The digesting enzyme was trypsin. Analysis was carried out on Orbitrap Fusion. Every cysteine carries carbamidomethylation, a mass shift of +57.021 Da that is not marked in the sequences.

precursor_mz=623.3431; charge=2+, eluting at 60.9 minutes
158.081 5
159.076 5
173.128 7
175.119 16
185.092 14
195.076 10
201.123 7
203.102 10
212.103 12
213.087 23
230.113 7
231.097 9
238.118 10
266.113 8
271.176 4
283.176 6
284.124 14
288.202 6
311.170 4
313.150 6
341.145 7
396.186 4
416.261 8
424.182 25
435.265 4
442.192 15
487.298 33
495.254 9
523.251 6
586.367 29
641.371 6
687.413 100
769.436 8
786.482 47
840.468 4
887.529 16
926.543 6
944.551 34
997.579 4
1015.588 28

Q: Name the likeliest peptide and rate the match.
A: ETAGTVTVAQIR
Certainty: 0.99
Alternatives: -

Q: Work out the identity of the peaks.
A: 159.076 is int. GT, 173.128 is int. TV-CO, 175.119 is y1, 201.123 is int. TV, 203.102 is a2, 212.103 is int. TAG-H2O, 213.087 is b2-H2O, 230.113 is int. TAG, 231.097 is b2, 271.176 is y2-NH3, 284.124 is b3-H2O, 288.202 is y2, 341.145 is b4-H2O, 416.261 is y3, 435.265 is y8-H2O²⁺, 442.192 is b5-H2O, 487.298 is y4, 586.367 is y5, 687.413 is y6, 786.482 is y7, 887.529 is y8, 926.543 is y9-H2O, 944.551 is y9, 997.579 is y10-H2O, 1015.588 is y10

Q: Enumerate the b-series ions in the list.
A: b2.

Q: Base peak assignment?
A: Assignment for m/z 687.413: y6, i.e. the last 6 residues (TVAQIR), charge 1+.

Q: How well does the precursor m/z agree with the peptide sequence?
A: Taking 623.3435 as the calculated m/z, the error equals -0.7 ppm.